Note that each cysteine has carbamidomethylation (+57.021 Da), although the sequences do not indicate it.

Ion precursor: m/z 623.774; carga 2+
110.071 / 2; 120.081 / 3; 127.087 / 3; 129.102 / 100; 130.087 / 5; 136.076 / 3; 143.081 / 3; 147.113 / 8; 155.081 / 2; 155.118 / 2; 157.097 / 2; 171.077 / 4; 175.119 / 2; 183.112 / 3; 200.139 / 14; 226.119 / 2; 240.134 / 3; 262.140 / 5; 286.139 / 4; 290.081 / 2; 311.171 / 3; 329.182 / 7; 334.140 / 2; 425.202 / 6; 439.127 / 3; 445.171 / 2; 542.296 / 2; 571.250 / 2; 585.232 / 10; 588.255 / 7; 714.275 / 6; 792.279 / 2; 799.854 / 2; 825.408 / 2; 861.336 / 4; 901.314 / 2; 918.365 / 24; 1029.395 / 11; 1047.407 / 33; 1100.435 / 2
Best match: AKEGFECYDK
ID confidence: 99%
Next best: none found
Mods: only the fixed ones
Chemical formula: C54H79N13O19S
Matched intensity: 86%
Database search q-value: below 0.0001
Observed mass: 1245.533 Da
Residues whose order the peaks leave open: none
Peak identities: 120.081 immonium F, 129.102 y1-H2O, 130.087 y1-NH3, 136.076 immonium Y, 147.113 y1, 183.112 b2-NH3, 200.139 b2, 262.140 y2, 290.081 int. EC, 311.171 b3-H2O, 329.182 b3, 334.140 int. EGF, 425.202 y3, 439.127 int. CYD, 585.232 y4, 588.255 y9 2+, 714.275 y5, 861.336 y6, 918.365 y7, 1029.395 y8-H2O, 1047.407 y8, 1100.435 b9

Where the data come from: The enzyme used for digestion was trypsin. Measured on Orbitrap Exploris 480.